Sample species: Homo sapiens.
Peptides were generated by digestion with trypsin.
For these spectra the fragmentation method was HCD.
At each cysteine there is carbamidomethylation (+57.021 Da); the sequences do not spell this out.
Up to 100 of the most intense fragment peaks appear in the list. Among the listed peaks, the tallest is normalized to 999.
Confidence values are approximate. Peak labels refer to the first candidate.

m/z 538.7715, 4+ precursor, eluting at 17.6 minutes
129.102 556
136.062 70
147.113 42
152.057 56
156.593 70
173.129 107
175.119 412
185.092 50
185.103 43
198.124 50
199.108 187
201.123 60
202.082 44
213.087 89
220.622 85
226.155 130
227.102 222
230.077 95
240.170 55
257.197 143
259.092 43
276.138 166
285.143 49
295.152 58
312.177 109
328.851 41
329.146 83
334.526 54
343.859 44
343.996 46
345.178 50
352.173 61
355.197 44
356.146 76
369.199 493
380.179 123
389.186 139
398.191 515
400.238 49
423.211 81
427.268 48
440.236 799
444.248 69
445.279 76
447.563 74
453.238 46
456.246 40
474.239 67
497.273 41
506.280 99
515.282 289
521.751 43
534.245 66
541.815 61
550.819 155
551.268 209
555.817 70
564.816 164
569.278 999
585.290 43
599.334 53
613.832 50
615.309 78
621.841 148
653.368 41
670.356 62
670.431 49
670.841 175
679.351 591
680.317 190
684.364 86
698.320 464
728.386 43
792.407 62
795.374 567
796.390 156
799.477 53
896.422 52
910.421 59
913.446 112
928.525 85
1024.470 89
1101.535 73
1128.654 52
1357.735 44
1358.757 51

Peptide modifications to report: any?
No, there is none to report.

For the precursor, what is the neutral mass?
Take the m/z, subtract 1.00728, multiply what remains by 4, and you get 2151.057 Da.

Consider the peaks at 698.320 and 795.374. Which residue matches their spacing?
Gap 97.054: proline (P), residue mass 97.053.

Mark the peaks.
175.119 (y1), 312.177 (y2), 156.593 (y2 2+), 369.199 (y3), 185.103 (y3 2+), 440.236 (y4), 220.622 (y4 2+), 569.278 (y5), 285.143 (y5 2+), 698.320 (y6), 795.374 (y7), 398.191 (y7 2+), 257.197 (b2), 129.102 (b2 2+), 445.279 (b4), 670.431 (b6), 400.238 (b7 2+), 515.282 (b9 2+), 343.859 (b9 3+), 564.816 (b10 2+), 621.841 (b11 2+), 679.351 (b12 2+), 453.238 (b12 3+), 295.152 (y2-NH3), 352.173 (y3-NH3), 423.211 (y4-NH3), 551.268 (y5-H2O), 276.138 (y5-H2O 2+), 680.317 (y6-H2O), 389.186 (y7-H2O 2+), 240.170 (b2-NH3), 427.268 (b4-H2O), 456.246 (b8-NH3 2+), 506.280 (b9-H2O 2+), 555.817 (b10-H2O 2+), 670.841 (b12-NH3 2+), 173.129 (internal TV-CO), 185.092 (internal DP-CO), 199.108 (internal TP), 201.123 (internal TV), 202.082 (internal ND-CO), 213.087 (internal DP), 226.155 (internal PK), 227.102 (internal PE), 230.077 (internal ND), 259.092 (internal EE), 329.146 (internal VND), 355.197 (internal PKE), 356.146 (internal PEE), 585.290 (internal PKEET)

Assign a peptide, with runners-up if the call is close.
1. KKSTPKEETVNDPEEAGHR (0.99)

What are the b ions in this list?
b2, b4, b6, b7, b9, b10, b11 and b12.